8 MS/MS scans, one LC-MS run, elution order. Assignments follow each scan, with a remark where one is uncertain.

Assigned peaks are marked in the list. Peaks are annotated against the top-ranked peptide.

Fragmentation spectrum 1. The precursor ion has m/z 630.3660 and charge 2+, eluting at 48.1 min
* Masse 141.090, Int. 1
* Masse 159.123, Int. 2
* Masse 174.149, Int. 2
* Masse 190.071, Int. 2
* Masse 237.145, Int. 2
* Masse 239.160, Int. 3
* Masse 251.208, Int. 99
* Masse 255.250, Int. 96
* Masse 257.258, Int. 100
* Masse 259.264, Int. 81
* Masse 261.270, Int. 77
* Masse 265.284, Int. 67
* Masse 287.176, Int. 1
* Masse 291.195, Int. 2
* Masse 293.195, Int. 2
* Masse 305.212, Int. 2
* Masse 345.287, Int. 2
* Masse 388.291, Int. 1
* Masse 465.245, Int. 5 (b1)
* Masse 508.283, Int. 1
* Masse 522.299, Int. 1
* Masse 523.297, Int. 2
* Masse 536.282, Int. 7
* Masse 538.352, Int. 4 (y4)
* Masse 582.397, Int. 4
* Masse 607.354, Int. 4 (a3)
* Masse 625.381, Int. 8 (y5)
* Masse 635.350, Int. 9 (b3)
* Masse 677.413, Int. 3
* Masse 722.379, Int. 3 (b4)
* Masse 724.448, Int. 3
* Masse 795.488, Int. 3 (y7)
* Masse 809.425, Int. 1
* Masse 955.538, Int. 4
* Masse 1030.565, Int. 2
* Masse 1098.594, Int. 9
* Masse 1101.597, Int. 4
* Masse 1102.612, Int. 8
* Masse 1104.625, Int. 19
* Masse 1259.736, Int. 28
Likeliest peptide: [TMTpro]-C[Carbamidomethyl]IGSRIHI (prob. 0.40)
Precursor neutral mass: 1258.717 Da

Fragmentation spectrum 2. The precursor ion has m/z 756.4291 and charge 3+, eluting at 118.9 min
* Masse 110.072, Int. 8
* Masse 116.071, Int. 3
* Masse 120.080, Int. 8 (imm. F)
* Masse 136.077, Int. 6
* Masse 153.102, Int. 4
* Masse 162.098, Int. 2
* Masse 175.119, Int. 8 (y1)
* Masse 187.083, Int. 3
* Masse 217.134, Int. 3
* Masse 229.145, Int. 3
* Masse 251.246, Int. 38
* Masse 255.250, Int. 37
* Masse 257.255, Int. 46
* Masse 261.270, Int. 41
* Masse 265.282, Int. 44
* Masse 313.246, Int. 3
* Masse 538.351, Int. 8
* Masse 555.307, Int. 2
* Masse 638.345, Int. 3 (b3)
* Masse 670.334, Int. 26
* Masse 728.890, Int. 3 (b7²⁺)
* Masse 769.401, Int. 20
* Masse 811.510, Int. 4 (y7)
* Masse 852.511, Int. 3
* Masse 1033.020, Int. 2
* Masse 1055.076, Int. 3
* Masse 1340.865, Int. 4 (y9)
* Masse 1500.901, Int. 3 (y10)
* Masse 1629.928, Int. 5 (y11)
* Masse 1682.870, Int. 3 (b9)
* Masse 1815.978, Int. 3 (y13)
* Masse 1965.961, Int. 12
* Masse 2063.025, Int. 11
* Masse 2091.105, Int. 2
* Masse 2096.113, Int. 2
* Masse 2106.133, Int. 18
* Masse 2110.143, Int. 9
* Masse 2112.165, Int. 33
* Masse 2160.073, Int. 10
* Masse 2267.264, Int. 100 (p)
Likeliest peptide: [TMTpro]-FADEC[Carbamidomethyl]PK[TMTpro]PELLAIR (prob. 0.85)
Formula: C90[13C]14H169N21[15N]4O28S
Precursor neutral mass: 2266.265 Da

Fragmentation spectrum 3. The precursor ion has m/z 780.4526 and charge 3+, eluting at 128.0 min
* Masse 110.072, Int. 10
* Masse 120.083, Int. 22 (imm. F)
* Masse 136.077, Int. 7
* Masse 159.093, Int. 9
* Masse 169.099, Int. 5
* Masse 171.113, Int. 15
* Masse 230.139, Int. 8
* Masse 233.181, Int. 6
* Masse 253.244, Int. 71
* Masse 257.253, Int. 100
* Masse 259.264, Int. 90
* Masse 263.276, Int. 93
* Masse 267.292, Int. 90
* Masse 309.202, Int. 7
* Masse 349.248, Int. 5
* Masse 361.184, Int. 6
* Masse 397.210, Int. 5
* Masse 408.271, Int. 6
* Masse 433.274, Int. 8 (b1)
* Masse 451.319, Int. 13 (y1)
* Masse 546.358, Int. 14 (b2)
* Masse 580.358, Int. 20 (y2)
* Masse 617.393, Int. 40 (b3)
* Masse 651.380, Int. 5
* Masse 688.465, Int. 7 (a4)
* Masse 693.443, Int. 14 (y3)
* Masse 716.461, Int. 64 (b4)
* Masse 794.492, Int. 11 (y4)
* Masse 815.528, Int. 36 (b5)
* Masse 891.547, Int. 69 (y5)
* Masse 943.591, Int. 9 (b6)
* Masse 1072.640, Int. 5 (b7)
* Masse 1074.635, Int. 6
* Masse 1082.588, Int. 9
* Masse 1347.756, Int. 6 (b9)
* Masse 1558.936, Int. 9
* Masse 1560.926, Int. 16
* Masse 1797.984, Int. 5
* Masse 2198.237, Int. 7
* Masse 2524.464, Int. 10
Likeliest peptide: [TMTpro]-QIAVVQEQFTPTLEK[TMTpro] (prob. 0.99)
Formula: C94[13C]14H177N21[15N]4O31
Precursor neutral mass: 2338.336 Da

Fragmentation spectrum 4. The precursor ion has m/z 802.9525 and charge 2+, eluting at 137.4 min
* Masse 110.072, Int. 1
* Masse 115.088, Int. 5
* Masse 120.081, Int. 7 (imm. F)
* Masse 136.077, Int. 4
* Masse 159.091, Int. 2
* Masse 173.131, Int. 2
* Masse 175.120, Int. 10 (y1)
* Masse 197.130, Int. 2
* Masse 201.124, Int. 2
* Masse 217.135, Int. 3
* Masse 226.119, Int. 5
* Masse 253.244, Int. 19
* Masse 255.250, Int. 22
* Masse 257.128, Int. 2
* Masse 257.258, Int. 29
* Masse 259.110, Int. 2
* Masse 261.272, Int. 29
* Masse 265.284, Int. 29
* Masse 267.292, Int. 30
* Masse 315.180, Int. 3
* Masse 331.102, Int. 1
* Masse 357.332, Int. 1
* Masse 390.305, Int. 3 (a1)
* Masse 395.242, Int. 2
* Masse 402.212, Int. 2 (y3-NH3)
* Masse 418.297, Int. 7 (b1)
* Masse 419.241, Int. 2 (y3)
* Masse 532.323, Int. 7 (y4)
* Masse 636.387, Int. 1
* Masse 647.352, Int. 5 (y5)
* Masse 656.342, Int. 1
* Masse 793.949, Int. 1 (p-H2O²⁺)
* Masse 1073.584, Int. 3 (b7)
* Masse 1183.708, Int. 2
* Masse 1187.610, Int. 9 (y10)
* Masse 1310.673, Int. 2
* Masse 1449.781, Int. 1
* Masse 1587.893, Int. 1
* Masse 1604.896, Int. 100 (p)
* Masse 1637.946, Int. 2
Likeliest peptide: [TMTpro]-LPQLSDDIPFR (prob. 0.99)
Formula: C67[13C]7H118N16[15N]2O21
Precursor neutral mass: 1603.890 Da

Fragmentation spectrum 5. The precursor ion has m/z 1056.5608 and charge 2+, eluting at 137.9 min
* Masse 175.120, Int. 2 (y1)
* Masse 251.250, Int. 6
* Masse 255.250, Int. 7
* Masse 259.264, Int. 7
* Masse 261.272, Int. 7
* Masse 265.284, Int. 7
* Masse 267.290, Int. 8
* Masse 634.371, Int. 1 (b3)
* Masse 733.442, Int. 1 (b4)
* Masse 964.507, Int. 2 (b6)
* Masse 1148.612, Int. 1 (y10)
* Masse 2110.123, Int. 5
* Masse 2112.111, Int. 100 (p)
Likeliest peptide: [TMTpro]-TEVVC[Carbamidomethyl]APPAAYIDFVR (prob. 0.90)
Formula: C90[13C]7H151N21[15N]2O27S
Precursor neutral mass: 2111.107 Da

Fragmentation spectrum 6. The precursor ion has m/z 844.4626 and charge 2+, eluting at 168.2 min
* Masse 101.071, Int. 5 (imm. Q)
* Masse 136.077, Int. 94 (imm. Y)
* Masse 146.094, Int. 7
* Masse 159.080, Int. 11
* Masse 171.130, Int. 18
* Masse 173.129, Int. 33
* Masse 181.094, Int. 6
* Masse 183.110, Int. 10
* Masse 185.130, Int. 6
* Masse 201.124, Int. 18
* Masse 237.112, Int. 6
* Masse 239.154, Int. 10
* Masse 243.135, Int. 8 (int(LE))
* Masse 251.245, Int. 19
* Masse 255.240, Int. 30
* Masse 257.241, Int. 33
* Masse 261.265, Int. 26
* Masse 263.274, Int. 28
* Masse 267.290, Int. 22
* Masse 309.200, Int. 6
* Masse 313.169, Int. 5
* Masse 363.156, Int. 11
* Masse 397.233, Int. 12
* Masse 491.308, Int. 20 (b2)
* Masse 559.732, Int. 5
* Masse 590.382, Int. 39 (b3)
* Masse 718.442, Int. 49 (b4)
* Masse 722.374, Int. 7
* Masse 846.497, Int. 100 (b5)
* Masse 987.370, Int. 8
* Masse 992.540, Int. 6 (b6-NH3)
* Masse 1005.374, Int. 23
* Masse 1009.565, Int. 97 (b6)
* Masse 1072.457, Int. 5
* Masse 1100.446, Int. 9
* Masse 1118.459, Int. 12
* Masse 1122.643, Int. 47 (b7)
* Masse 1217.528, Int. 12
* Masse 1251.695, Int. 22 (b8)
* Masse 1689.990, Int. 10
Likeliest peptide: [TMTpro]-SVVQQYLEVVGY (prob. 0.99)
Formula: C72[13C]7H123N15[15N]2O23
Precursor neutral mass: 1686.911 Da

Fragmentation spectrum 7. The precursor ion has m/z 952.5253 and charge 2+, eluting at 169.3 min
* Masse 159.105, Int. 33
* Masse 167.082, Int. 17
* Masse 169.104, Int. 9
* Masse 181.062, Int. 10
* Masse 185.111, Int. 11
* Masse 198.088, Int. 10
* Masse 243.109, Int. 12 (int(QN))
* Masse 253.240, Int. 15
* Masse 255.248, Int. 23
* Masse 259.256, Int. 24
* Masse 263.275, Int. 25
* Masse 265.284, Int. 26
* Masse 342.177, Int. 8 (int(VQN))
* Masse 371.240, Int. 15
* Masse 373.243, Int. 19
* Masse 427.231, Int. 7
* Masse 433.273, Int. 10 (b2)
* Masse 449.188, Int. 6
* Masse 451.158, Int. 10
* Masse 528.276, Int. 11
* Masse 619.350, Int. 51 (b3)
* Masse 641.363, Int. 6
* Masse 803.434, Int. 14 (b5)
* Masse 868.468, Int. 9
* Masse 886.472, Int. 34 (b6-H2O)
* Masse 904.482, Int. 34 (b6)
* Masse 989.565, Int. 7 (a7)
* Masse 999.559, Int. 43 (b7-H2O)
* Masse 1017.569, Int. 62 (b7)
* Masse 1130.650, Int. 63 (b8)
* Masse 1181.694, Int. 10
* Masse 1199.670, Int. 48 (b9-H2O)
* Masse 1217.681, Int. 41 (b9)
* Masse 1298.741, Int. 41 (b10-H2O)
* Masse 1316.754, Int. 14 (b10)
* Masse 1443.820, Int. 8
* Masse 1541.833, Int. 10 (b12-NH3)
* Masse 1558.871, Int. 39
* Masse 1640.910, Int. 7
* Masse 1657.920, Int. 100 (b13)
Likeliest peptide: [TMTpro]-GAWPSTLLSVQNVID (prob. 0.99)
Formula: C80[13C]7H139N19[15N]2O26
Precursor neutral mass: 1903.036 Da

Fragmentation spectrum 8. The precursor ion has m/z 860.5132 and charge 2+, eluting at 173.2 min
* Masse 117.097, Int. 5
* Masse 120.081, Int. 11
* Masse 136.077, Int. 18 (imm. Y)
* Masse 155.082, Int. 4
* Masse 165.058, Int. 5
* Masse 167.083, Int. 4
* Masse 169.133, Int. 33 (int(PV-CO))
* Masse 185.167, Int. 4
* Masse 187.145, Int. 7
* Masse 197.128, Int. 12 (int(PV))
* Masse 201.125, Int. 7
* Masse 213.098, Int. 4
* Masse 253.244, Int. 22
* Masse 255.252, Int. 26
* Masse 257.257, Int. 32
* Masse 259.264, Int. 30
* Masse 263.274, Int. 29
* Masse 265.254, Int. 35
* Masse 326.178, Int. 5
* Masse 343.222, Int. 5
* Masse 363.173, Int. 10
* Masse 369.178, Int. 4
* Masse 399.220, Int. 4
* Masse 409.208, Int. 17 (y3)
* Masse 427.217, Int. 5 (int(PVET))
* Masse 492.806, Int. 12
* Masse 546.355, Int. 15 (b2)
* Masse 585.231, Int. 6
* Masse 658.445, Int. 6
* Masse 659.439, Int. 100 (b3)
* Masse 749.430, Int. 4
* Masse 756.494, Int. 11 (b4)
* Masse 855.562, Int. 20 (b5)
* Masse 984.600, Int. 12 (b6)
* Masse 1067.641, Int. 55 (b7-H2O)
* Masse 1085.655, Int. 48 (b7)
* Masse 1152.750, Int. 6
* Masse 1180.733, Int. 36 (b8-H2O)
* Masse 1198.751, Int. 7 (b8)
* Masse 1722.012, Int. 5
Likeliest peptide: [TMTpro]-IQLPVETLLVQY (prob. 0.99)
Formula: C75[13C]7H135N15[15N]2O22
Precursor neutral mass: 1719.012 Da

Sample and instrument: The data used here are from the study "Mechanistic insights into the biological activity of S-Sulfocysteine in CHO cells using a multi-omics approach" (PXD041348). The biological source of the sample is Cricetulus griseus. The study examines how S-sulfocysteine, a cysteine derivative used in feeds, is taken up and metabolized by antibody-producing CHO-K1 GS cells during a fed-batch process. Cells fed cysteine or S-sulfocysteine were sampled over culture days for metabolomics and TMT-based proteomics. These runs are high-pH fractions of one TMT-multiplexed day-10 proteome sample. Experimental condition: run type: fraction series; strain: CHO-K1 GS; material: cells; extract: tryptic peptides, high pH reversed-phase fraction; fraction: fraction 3. Enzyme: trypsin. Tandem mass spectra were obtained on timsTOF Pro.